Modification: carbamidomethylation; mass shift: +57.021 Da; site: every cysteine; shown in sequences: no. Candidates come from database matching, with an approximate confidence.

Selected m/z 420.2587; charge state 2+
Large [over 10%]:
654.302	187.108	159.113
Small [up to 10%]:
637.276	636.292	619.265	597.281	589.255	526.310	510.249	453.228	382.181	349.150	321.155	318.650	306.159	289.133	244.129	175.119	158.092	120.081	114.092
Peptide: SLIHLTR (prob. 0.90)
Modified residues: none
Formula: C37H66N12O10
Calculated mass: 838.5025 Da
Precursor error: +0.4 ppm
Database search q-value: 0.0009
Protein's organism: Phaffia rhodozyma
Peak annotations: 158.092 -> y1-NH3; 175.119 -> y1; 526.310 -> y4
Apparently also in the isolation window: SVGSGFMR (2+, m/z 420.71): 187.108 -> b2; 244.129 -> b3; 306.159 -> y2; 453.228 -> y3; 510.249 -> y4; 597.281 -> y5; 654.302 -> y6

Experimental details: This sample is of Phaffia rhodozyma origin. The sample: strain: CBS 6938; genotype: wild type; material: cells; time: 12 h culture; extract: K-ε-GG ubiquitin remnant peptide enrichment. The enzyme used for digestion was trypsin. Recorded with HCD fragmentation (instrument: Q Exactive HF-X).